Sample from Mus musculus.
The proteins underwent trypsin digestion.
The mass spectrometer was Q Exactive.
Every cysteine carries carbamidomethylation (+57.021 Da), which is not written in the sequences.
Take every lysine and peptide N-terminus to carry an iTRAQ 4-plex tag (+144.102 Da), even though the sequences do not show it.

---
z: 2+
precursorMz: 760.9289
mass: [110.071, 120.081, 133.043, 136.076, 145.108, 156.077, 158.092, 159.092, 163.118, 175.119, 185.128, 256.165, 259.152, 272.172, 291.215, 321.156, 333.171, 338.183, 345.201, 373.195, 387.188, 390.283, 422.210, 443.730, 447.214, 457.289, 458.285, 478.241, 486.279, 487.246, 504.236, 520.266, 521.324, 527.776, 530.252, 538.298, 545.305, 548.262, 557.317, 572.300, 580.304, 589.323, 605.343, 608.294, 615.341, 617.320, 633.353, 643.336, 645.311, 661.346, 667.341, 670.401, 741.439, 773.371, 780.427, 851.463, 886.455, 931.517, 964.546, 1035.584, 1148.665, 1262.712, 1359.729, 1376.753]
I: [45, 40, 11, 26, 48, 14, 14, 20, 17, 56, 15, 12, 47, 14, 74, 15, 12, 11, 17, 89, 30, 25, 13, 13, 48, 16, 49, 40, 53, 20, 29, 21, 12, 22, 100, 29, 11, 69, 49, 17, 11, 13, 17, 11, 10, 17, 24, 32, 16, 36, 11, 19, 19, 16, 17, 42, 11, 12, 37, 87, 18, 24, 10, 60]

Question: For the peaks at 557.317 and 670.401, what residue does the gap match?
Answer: Gap of 113.084 observed, consistent with residue mass 113.084 for leucine or isoleucine (L/I).

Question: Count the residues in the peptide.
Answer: 12 amino acid residues.

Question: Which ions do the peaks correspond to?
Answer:
  373.195 b2
  1035.584 y9
  175.119 y1
  486.279 b3
  458.285 a3
  557.317 b4
  145.108 intact tag
  259.152 b1
  851.463 y7
  964.546 y8
  538.298 y4
  136.076 Imm-Y
  1262.712 y11
  741.439 b6
  670.401 b5
  1148.665 y10
  345.201 a2
  780.427 y6
  321.156 y2-NH3
  185.128 IA internal
  158.092 y1-NH3
  256.165 ALA internal
  667.341 y5
  338.183 y2

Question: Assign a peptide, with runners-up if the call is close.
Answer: NNIALALEVTYR (0.99)